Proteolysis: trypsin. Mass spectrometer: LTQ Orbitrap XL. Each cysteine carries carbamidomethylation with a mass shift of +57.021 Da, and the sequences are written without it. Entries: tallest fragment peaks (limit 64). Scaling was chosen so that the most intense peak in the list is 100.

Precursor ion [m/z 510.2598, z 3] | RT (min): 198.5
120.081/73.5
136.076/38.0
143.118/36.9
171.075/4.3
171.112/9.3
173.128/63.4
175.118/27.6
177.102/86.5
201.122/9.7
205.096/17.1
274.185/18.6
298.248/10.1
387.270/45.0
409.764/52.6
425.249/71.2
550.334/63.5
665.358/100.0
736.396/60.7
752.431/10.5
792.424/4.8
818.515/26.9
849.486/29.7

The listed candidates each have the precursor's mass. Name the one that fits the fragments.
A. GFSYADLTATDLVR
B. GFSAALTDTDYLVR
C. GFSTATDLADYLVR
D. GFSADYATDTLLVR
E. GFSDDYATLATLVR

GFSTATDLADYLVR, candidate C.

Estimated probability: 99%
Fragment matches: 120.081 F immonium, 136.076 Y immonium, 175.118 y1, 177.102 a2, 205.096 b2, 274.185 y2, 387.270 y3, 425.249 y7++, 550.334 y4, 665.358 y5, 736.396 y6, 849.486 y7